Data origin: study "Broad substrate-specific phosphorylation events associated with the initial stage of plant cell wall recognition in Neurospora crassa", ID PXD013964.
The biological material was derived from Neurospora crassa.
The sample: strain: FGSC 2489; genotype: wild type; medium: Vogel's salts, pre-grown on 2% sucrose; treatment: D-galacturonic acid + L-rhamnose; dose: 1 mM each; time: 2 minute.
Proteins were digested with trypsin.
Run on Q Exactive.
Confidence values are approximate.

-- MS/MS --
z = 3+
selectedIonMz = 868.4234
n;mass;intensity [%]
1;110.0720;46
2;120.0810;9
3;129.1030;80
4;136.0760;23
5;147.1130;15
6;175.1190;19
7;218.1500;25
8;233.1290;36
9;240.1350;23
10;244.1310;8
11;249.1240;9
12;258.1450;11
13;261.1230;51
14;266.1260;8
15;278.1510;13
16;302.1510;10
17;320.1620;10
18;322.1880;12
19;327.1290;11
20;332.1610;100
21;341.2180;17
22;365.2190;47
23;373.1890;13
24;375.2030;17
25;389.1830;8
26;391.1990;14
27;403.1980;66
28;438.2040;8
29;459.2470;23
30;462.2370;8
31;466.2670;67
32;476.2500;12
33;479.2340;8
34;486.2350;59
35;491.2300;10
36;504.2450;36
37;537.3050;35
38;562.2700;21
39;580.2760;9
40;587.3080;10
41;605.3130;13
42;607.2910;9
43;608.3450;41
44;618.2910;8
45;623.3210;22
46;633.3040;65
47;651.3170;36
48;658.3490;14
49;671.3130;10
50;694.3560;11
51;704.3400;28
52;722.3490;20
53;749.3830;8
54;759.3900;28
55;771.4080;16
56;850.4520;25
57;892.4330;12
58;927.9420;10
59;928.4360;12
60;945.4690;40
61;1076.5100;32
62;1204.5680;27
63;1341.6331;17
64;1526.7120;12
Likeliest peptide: KENTYIATGVGQHQMWTAQHFR
Assignment confidence: 99%
Modified residues: none
Mass error: -0.6 ppm
Explained intensity: 27%
Backbone bonds with an ion: 14 of 21
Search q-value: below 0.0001
Source protein: Acetolactate synthase (NCU07982, V5INN6)
Position in protein: 488-509
Species: Neurospora crassa
Measured neutral mass: 2602.248 Da
Peak labels:
175.1190 y1
322.1880 y2
459.2470 y3
587.3080 y4
658.3490 y5
759.3900 y6
945.4690 y7
1076.5100 y8
1204.5680 y9
1341.6331 y10
671.3130 y10 2+
1526.7120 y12
892.4330 y15 2+
927.9420 y16 2+
258.1450 b2
749.3830 b6
928.4360 y7-NH3
240.1350 b2-H2O
618.2910 b5-H2O
110.0720 imm(H)
120.0810 imm(F)
136.0760 imm(Y)